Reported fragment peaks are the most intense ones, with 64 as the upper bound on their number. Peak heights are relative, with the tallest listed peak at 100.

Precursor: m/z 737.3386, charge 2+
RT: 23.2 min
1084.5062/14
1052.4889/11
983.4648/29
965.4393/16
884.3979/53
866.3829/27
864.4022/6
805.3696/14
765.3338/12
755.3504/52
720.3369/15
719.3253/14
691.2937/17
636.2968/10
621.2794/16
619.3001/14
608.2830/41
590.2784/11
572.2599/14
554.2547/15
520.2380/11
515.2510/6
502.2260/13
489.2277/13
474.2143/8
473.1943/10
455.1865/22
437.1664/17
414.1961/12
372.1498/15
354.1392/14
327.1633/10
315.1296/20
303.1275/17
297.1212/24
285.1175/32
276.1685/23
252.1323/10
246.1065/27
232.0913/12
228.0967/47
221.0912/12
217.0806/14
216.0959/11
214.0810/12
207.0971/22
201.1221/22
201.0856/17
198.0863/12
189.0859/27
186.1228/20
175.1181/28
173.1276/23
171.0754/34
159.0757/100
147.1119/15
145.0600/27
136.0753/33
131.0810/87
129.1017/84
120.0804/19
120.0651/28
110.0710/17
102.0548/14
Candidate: SASGSTVEFKDTGST
ID confidence: firm, 99%
PTMs: none | Error: -0.3 ppm | Matched intensity: 62% | Observed mass: 1472.663 Da | Order taken from the database: S1-A2, K10-G13
Peak annotations: 102.0548 y_1-18 | 120.0651 y_1 | 120.0804 imm. F | 131.0810 a_2 | 145.0600 internal SG | 159.0757 b_2 | 173.1276 internal TV-28 | 189.0859 y_2-18 | 198.0863 internal ASG-18 | 201.1221 internal TV | 207.0971 y_2 | 214.0810 internal SGS-18 | 216.0959 internal ASG | 217.0806 internal DT | 228.0967 b_3-18 | 232.0913 internal SGS | 246.1065 b_3 | 276.1685 internal FK | 285.1175 b_4-18 | 303.1275 b_4 | 372.1498 b_5-18 | 473.1943 b_6-18 | 489.2277 b_10-17^2+ | 520.2380 internal EFKD | 572.2599 b_7-18 | 590.2784 b_7 | 608.2830 y_6 | 719.3253 b_8 | 755.3504 y_7 | 866.3829 b_9 | 884.3979 y_8 | 965.4393 y_9-18 | 983.4648 y_9 | 1084.5062 y_10

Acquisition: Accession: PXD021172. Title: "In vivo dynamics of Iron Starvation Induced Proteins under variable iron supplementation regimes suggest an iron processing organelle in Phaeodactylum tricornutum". The specimen is from Phaeodactylum tricornutum. Experimental condition: material: cells. The peptides come from proteins digested with trypsin. Measured on Q Exactive Plus.